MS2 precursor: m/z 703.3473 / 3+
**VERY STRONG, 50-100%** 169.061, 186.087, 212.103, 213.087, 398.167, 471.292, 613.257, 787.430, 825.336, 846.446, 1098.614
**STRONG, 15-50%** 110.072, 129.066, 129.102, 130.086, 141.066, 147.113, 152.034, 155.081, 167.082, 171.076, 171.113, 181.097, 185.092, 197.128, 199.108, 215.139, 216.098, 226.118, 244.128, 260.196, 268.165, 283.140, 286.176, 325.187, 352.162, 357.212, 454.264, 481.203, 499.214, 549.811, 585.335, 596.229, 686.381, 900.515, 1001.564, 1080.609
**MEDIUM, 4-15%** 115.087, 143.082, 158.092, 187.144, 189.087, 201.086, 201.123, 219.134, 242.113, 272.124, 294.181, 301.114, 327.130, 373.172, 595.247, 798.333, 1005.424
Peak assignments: 147.113 -> y1; 260.196 -> y2; 471.292 -> y4; 585.335 -> y5; 686.381 -> y6; 787.430 -> y7; 900.515 -> y8; 1001.564 -> y9; 1098.614 -> y10; 549.811 -> y10 2+; 186.087 -> b2; 283.140 -> b3; 798.333 -> b9; 129.102 -> y1-H2O; 130.086 -> y1-NH3; 357.212 -> y3-NH3; 454.264 -> y4-NH3; 1080.609 -> y10-H2O; 169.061 -> b2-NH3; 158.092 -> a2; 226.118 -> internal PGA; 301.114 -> internal GAGD; 325.187 -> internal PNL; 327.130 -> internal NPD; 398.167 -> internal PGAGD; 499.214 -> internal PGAGDT
Putative peptide: GQPGAGDTNPDPTLTTNPNLK, probability 99%
Mods: none | Molecular formula: C88H142N26O34 | Precursor mass error: +0.9 ppm | Share of listed intensity explained: 45% | Residues whose order the peaks leave open: G1-Q2, G4-N9, P10-D11, P18-N19

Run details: The sample originates from Synechococcus elongatus PCC 7942 = FACHB-805. The study examines how thylakoid membranes and photosynthetic complexes are formed in the cyanobacterium Synechococcus elongatus PCC 7942. Thylakoid biogenesis was modulated by light: cultures were grown 14 days under growth light or high light, then the high-light culture was moved to low light for 5 days. Thylakoid membrane proteomes were compared across these stages by label-free quantification. Conditions of this sample: strain: PCC 7942; material: isolated thylakoid membranes; genotype: wild type; medium: BG11; treatment: growth light (40 µmol photons m-2 s-1); time: 14 days. Protease used: trypsin. Measurements were performed with Q Exactive as the instrument.